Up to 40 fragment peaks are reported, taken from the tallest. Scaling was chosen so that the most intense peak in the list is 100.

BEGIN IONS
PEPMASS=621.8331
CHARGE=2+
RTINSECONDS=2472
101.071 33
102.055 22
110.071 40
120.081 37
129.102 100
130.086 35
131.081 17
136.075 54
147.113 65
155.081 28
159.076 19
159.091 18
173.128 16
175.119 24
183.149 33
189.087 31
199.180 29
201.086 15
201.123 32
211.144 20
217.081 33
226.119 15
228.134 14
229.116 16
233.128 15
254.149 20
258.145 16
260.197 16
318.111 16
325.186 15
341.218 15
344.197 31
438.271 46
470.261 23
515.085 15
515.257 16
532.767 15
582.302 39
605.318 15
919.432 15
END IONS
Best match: LPLNEAVTEEK
Assignment confidence: 99%
Other contenders: -
Modifications: none; Formula: C54H91N13O20; Theoretical neutral mass: 1241.6503 Da; Share of listed intensity explained: 36%
Ions assigned: 102.055 is immonium E | 129.102 is y1-H2O | 130.086 is y1-NH3 | 147.113 is y1 | 183.149 is a2 | 211.144 is b2 | 258.145 is y2-H2O | 325.186 is internal PLN | 438.271 is b4 | 605.318 is y5 | 919.432 is y8

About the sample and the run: The material is from Drosophila melanogaster. Proteins were digested with trypsin. Instrument: Q Exactive, HCD.